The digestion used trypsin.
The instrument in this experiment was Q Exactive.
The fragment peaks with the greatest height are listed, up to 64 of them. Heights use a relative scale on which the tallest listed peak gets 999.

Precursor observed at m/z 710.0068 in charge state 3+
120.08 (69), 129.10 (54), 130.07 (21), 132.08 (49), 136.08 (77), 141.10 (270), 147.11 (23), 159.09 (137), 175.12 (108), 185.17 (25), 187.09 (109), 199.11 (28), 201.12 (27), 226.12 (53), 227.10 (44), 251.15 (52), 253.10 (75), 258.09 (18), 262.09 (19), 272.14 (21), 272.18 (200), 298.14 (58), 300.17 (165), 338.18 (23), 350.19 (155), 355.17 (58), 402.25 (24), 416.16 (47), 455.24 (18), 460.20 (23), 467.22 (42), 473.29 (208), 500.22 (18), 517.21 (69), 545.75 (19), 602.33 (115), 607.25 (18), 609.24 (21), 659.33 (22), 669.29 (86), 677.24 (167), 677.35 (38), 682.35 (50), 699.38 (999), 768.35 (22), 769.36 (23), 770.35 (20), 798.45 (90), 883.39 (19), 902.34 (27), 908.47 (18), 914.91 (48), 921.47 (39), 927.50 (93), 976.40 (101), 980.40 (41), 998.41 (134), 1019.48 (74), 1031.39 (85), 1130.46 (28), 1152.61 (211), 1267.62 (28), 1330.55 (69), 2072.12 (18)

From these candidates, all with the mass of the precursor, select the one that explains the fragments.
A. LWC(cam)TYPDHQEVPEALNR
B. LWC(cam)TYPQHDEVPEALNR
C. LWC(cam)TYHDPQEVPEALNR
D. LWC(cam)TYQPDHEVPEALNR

Pick C, LWC(cam)TYHDPQEVPEALNR. Looking at matched b and y ions, we get 12 for A, 12 for B, 15 for C and 12 for D.

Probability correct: 0.99
Peak labels: 175.12 y1; 402.25 y3; 473.29 y4; 602.33 y5; 699.38 y6; 350.19 y6²⁺; 798.45 y7; 927.50 y8; 1152.61 y10; 1267.62 y11; 914.91 y15²⁺; 300.17 b2; 460.20 b3; 976.40 b7; 1330.55 b10; 272.14 y2-NH3; 682.35 y6-NH3; 272.18 a2; 199.11 int. PE-CO; 226.12 int. PQ; 227.10 int. PE; 253.10 int. HD; 262.09 int. C(cam)T; 298.14 int. PEA; 355.17 int. PQE; 416.16 int. YHD; 517.21 int. TYHD; 136.08 imm(Y); 159.09 imm(W)